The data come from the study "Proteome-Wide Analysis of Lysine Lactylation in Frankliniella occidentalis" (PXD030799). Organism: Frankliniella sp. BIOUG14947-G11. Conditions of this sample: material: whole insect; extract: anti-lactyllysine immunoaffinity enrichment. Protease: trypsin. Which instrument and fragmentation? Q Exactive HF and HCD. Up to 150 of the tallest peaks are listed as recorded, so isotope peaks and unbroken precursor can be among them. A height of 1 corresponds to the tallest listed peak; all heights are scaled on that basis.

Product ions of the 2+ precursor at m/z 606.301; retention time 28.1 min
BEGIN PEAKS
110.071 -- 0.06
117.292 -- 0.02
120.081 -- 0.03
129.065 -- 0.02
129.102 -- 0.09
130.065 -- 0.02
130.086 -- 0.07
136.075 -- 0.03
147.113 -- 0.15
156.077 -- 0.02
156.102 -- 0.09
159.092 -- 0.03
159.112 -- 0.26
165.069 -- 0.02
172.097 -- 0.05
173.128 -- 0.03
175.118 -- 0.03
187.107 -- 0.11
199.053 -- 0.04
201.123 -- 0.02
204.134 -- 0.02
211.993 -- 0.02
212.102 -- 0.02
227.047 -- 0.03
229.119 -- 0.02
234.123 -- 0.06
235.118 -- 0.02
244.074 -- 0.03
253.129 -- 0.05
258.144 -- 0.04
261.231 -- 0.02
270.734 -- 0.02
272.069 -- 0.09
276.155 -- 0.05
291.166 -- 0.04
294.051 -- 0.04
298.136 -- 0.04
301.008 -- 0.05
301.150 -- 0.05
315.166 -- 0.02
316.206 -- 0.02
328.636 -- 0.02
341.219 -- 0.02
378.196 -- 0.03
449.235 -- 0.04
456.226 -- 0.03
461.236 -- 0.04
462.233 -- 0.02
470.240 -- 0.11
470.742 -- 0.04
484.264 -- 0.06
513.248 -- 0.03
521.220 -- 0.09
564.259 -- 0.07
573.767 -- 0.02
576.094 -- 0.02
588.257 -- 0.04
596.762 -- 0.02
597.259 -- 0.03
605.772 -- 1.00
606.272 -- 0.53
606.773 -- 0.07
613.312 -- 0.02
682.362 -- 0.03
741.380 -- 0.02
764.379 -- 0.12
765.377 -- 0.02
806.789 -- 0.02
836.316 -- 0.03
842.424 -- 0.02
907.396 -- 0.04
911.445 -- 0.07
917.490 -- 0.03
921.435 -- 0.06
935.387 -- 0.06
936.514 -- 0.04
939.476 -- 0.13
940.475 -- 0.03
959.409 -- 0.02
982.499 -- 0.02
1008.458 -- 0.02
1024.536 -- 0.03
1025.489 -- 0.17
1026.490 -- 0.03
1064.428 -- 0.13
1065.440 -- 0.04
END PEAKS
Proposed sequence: SVNFK[+72.0211]DASSGK [85%]
Modifications: lactylation on K5; Bonds covered: 9 of 10; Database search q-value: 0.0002; Protein match: Elongation factor 1-alpha (LOC113206411, A0A6J1SC58); Precursor neutral mass: 1210.587 Da; Residues the ladder does not order: S1-V2
Explained peaks: 120.081: immonium F, 129.102: y1-18, 130.086: y1-17, 147.113: y1, 159.112: a2, 187.107: b2, 204.134: y2, 291.166: y3, 301.150: b3, 378.196: y4, 449.235: y5, 456.226: y8(2+), 462.233: internal NFK[+72.0211], 513.248: y9(2+), 564.259: y6, 764.379: y7, 765.377: y7 iso1, 911.445: y8, 921.435: b8, 1008.458: b9, 1025.489: y9, 1026.490: y9 iso1